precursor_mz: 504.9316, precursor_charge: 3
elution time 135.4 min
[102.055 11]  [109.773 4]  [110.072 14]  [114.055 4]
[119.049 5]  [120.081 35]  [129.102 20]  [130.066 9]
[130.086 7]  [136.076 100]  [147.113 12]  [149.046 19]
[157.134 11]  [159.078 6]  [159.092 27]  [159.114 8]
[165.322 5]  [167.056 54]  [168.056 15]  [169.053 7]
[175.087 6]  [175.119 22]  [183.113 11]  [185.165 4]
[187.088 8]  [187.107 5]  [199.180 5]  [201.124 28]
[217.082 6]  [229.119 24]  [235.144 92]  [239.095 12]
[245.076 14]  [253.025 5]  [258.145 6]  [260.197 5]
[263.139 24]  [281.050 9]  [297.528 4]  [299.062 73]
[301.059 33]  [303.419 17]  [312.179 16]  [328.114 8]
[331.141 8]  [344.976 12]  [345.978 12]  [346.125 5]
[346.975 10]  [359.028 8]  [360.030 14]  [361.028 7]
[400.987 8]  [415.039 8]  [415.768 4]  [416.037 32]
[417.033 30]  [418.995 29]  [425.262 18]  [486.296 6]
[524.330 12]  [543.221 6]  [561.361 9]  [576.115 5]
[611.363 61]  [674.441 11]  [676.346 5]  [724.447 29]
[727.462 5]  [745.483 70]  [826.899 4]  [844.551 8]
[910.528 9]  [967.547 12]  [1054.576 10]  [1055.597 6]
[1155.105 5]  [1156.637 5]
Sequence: LDETSGWLSVLHR
Posterior probability: 99%
Formula: C67H105N19O21 | Error: -0.2 ppm | Share of listed intensity explained: 24% | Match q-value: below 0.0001 | Species: Homo sapiens | Order taken from the database: L1-D2, E3-T4
Fragment assignments:
102.06 → imm. E
110.07 → imm. H
159.09 → imm. W
175.12 → y1
201.12 → a2
229.12 → b2
312.18 → y2
328.11 → int DET-H2O
331.14 → int SGW
346.13 → int DET
425.26 → y3
524.33 → y4
611.36 → y5
724.45 → y6
910.53 → y7
967.55 → y8
1054.58 → y9
Apparently also in the isolation window: YVALTSLLK (2+), giving y1 147.11, y2 260.20, b2 263.14, y5 561.36, y6 674.44, y7 745.48, y8 844.55

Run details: The sample derives from Homo sapiens. Experimental condition: material: brain tissue; clinical group: idiopathic Parkinson's disease. Digestion protease: trypsin. MS2 spectra: HCD, acquired on Q Exactive HF.